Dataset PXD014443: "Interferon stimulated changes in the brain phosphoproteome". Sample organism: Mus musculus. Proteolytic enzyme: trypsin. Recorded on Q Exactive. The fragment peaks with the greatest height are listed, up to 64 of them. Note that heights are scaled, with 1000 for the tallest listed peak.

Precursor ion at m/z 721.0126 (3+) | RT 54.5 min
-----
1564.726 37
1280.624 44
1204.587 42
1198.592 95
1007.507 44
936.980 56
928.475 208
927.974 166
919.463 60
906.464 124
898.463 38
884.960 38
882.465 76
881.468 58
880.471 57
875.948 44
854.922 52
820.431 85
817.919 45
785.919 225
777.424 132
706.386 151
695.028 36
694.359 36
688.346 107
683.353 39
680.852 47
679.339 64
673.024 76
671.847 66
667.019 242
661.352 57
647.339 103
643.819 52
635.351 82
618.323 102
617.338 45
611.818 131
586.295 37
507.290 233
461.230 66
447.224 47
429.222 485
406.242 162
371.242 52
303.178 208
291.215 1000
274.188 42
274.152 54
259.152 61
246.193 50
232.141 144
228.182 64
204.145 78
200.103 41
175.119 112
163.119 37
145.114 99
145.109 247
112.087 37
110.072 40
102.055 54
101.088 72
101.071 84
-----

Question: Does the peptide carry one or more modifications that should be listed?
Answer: Yes. The peptide carries the following: an iTRAQ 4-plex tag on the N-terminus, phosphorylation on S3, oxidation on M9 and an iTRAQ 4-plex tag on K17.

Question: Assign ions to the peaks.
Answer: 101.071: imm(Q); 102.055: imm(E); 112.087: imm(R-NH3); 145.109: whole tag; 200.103: internal AQ; 204.145: a1; 232.141: b1; 274.188: y1-NH3; 291.215: y1; 406.242: y2; 429.222: b3-H3PO4; 447.224: b6^2+; 507.290: y3; 617.338: y4-H2O; 618.323: y4-NH3; 635.351: y4; 643.819: b11-H3PO4^2+; 679.339: b12-H3PO4^2+; 706.386: y5; 777.424: y6; 785.919: y14-CH4SO^2+; 817.919: y14^2+; 906.464: y7; 1007.507: y8; 1204.587: y11-CH4SO

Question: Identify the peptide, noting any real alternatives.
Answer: (itraq4)-SQS(ph)PLRGGM(ox)TEAAQTDK(itraq4)
Chance of being right: 98%
Other possibilities: -